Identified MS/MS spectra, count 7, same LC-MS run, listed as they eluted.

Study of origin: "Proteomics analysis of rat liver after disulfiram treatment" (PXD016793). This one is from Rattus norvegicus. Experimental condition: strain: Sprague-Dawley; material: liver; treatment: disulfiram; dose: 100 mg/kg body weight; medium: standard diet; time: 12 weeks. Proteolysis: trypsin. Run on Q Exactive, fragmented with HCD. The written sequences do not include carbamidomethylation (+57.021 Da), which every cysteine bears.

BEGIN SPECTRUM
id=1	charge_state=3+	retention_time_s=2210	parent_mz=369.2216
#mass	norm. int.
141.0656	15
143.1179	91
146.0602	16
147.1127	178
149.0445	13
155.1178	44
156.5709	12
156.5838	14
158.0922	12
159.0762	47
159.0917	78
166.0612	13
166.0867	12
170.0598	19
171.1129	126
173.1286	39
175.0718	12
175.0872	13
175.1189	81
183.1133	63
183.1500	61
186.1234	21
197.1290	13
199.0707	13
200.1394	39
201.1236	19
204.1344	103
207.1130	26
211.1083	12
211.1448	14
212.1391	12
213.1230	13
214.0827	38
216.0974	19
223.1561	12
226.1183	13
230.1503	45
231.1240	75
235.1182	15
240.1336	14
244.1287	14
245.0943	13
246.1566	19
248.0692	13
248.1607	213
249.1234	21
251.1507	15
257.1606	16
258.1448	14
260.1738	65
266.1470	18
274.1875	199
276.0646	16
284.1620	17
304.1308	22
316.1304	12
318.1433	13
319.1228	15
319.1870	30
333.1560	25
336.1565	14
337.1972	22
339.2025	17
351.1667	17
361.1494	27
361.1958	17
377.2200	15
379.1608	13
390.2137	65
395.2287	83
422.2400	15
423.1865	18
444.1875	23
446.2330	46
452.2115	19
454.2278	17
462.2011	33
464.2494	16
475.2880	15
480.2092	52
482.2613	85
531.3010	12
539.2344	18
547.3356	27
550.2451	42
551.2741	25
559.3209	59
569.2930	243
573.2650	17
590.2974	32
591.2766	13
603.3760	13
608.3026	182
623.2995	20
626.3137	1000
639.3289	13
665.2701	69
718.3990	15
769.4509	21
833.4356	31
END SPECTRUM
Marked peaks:
y1-NH3: 158.0922
y1: 175.1189
b2-NH3: 183.1133
b2: 200.1394
y2-NH3: 257.1606
y2: 274.1875
b3-H2O: 319.1870
b3: 337.1972
y4: 446.2330
b5: 547.3356
y5: 559.3209
y7: 769.4509
What it could be: {"AKHPIIGDVR": "fairly confident"}
Bonds covered: 6 of 9
Looks chimeric with: LGSSFTK (2+, m/z 370.20): y1 147.1127, b2 171.1129, y2 248.1607, b3 258.1448, y3 395.2287, y4 482.2613, y5 569.2930, y6 626.3137

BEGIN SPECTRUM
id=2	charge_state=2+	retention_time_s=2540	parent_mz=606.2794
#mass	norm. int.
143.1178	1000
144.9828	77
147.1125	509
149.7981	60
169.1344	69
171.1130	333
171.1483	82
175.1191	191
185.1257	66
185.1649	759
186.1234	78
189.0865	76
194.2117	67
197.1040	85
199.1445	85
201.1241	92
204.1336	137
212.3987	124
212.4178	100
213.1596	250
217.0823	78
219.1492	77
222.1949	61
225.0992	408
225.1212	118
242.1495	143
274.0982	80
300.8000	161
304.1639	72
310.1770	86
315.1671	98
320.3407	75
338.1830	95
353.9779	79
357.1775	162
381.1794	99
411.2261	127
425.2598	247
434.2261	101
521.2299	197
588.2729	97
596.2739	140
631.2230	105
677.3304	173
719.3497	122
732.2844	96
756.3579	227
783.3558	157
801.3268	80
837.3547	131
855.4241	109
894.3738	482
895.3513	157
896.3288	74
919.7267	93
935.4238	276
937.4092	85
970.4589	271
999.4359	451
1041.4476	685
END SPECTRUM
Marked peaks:
a2: 143.1178
y1: 147.1125
b2: 171.1130
int(VFG): 304.1639
y2: 310.1770
y3: 411.2261
y8++: 521.2299
y5: 677.3304
b7: 801.3268
y6: 837.3547
y7: 894.3738
y8: 1041.4476
What it could be: {"AVFGCHETYK": "confident"}
Bonds covered: 7 of 9

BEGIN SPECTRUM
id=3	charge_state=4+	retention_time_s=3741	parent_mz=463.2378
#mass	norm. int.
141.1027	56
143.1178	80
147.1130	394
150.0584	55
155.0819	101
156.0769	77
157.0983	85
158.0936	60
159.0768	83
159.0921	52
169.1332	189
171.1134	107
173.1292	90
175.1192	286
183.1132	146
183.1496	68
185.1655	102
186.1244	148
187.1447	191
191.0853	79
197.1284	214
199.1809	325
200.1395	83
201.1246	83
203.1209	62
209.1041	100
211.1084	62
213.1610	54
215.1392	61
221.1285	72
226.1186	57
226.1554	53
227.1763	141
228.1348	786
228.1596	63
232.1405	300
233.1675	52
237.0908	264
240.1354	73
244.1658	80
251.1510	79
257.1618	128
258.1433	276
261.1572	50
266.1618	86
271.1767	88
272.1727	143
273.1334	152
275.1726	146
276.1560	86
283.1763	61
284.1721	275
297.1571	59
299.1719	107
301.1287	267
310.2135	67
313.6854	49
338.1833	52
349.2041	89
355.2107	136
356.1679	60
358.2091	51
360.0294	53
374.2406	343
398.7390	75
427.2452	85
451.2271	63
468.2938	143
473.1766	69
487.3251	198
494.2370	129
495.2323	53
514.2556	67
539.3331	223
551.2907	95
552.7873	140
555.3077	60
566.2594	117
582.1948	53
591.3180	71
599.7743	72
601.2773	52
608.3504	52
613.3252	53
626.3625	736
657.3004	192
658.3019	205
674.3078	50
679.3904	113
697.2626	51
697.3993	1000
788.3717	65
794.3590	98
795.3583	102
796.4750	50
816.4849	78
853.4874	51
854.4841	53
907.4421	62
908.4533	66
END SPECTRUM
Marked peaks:
y1: 147.1130
b4++: 237.0908
y4++: 244.1658
y2-H2O: 257.1618
y2-NH3: 258.1433
a2: 273.1334
y2: 275.1726
b2: 301.1287
y3: 374.2406
b4: 473.1766
y4: 487.3251
b12-H2O++: 599.7743
b5: 601.2773
b15++: 788.3717
What it could be: {"HYGDKPVGM(ox)GGTFLVQK": "fairly confident"}
Bonds covered: 7 of 16

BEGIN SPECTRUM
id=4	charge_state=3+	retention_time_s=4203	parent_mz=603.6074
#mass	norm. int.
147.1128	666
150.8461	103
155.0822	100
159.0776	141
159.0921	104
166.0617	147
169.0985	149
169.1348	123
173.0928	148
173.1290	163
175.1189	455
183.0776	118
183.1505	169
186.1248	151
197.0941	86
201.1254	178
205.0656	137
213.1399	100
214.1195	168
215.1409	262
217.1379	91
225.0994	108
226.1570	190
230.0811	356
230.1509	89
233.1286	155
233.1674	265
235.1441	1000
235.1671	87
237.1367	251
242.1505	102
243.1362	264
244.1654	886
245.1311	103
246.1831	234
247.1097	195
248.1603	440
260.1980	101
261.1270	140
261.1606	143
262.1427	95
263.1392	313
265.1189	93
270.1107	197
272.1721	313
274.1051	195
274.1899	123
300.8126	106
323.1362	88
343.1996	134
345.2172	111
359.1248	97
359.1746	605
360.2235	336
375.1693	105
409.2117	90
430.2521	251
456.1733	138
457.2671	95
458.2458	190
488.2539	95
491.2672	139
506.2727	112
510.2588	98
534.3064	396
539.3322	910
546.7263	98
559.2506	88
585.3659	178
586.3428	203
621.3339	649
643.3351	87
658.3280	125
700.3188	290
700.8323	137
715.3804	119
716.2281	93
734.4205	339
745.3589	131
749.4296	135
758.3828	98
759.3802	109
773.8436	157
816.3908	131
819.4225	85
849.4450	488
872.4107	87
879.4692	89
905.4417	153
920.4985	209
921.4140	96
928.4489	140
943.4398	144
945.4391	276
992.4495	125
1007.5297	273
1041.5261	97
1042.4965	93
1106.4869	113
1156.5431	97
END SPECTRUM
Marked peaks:
y1: 147.1128
y2-H2O: 226.1570
a2: 235.1441
y2: 244.1654
b2-H2O: 245.1311
b2: 263.1392
y3: 345.2172
y5: 621.3339
y12++: 700.3188
y6: 749.4296
y13++: 773.8436
y8: 1041.5261
y9: 1156.5431
What it could be: {"VYM(ox)GGEDYEKEFTPK": "confident"}
Bonds covered: 9 of 14

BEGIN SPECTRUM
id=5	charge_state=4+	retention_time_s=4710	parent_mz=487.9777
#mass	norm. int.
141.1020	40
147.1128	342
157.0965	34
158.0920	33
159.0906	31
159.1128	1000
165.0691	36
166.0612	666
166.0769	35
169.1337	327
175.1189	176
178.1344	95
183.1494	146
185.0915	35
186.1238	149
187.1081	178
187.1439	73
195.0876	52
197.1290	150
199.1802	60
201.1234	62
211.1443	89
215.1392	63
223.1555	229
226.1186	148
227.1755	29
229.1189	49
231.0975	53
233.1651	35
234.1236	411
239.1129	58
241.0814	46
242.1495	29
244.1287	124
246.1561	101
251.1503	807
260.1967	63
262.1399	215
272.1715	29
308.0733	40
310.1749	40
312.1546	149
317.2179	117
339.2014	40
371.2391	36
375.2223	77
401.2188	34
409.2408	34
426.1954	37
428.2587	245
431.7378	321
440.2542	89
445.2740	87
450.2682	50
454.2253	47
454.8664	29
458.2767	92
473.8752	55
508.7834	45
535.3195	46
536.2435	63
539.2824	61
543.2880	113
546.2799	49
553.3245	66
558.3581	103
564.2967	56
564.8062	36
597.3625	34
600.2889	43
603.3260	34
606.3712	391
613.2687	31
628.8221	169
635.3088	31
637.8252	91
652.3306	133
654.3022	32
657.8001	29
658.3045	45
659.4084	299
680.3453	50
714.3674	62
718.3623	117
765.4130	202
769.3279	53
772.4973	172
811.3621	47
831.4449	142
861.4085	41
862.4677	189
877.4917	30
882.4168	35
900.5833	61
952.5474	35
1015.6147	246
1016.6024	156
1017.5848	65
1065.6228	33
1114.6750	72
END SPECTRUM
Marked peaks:
y1-NH3: 158.0920
y1: 175.1189
y3++: 186.1238
b2: 308.0733
y3: 371.2391
y4: 428.2587
y9++: 536.2435
y5: 543.2880
y10++: 600.2889
y11++: 657.8001
y11++ isotope: 658.3045
y6: 680.3453
What it could be: {"M(ox)CTLIDKFDEHDGPVR": "fairly confident"}
Bonds covered: 9 of 15
Looks chimeric with: IHPVDKLTIQGLK (3+, m/z 487.96): y1 147.1128, b2 251.1503, y2 260.1967, y3 317.2179, y4 445.2740, y5 558.3581, y6 659.4084, y8 900.5833, y9 1015.6147, y10 1114.6750

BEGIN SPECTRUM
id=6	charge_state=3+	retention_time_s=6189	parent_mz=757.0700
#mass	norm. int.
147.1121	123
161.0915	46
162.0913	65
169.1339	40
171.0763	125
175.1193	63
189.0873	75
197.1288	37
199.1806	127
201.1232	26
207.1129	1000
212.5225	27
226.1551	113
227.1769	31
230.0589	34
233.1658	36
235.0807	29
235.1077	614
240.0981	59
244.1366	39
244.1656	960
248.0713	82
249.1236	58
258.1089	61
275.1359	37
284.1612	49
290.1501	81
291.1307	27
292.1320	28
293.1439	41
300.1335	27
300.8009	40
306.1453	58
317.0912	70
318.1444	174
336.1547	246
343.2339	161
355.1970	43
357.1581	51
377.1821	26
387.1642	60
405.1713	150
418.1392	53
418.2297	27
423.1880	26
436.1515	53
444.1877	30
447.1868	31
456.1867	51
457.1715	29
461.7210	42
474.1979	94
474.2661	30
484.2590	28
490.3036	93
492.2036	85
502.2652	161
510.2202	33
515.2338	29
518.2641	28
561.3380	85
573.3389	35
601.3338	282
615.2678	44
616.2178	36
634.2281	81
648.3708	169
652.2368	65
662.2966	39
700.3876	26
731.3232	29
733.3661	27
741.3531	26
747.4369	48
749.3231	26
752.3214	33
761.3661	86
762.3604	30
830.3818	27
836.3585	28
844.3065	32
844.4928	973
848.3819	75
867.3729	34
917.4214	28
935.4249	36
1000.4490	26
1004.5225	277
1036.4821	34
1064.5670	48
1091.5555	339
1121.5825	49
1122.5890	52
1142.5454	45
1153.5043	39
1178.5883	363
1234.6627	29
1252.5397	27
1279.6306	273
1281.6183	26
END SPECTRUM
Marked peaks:
y1: 147.1121
b4-NH3++: 235.1077
y4: 418.2297
b8++: 461.7210
y9++: 484.2590
y5-H2O: 515.2338
b9++: 518.2641
b5: 615.2678
y7: 741.3531
b6: 752.3214
b7-NH3: 848.3819
b19++: 1004.5225
y10: 1064.5670
y11: 1121.5825
y11 isotope: 1122.5890
y12: 1234.6627
What it could be: {"RAEEEHLGILGPLIHADVGDK": "fairly confident"}
Bonds covered: 11 of 20

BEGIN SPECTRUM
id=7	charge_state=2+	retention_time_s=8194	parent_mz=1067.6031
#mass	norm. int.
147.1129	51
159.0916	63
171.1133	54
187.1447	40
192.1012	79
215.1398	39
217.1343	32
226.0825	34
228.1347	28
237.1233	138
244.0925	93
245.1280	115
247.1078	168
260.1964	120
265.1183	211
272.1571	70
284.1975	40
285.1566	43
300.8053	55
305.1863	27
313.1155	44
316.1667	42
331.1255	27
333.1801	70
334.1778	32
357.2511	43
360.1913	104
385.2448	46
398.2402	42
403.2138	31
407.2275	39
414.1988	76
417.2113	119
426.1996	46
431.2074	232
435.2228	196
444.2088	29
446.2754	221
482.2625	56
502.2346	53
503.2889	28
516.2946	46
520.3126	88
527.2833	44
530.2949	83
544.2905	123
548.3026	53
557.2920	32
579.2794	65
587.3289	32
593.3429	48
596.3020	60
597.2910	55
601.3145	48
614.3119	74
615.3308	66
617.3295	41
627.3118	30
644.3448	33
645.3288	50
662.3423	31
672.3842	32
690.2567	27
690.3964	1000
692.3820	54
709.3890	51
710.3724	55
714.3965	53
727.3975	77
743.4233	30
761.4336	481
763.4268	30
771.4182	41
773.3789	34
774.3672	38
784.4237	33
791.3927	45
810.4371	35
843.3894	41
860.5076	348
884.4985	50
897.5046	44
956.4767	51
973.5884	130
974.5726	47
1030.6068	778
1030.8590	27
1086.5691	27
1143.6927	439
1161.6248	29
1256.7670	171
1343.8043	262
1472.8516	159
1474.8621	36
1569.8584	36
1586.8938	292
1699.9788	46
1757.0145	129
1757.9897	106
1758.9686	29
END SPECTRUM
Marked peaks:
y1: 147.1129
imm. W: 159.0916
int(IG): 171.1133
int(TI-CO): 187.1447
int(TI): 215.1398
int(PF-CO): 217.1343
int(NE-H2O): 226.0825
int(LN): 228.1347
a2: 237.1233
int(NE): 244.0925
int(PF): 245.1280
b2-H2O: 247.1078
y2: 260.1964
b2: 265.1183
int(IGL): 284.1975
int(GLN): 285.1566
int(NES-H2O): 313.1155
int(APF): 316.1667
int(NES): 331.1255
b3-H2O: 360.1913
int(TIGL): 385.2448
int(IGLN): 398.2402
a4: 407.2275
int(GLNE): 414.1988
b4-H2O: 417.2113
int(PFW): 431.2074
b4: 435.2228
int(LNES): 444.2088
y3: 446.2754
a5: 520.3126
b5-H2O: 530.2949
int(PFWL): 544.2905
b5: 548.3026
y4: 593.3429
b6-H2O: 644.3448
b6-NH3: 645.3288
y5: 690.3964
y6: 761.4336
b7-H2O: 773.3789
b7-NH3: 774.3672
b7: 791.3927
y7: 860.5076
y8: 973.5884
y9: 1030.6068
y10: 1143.6927
b11: 1161.6248
y11: 1256.7670
y12: 1343.8043
y13: 1472.8516
y14-NH3: 1569.8584
y14: 1586.8938
y15: 1699.9788
What it could be: {"YTIGLNESLLGIVAPFWLK": "confident"}
Bonds covered: 16 of 18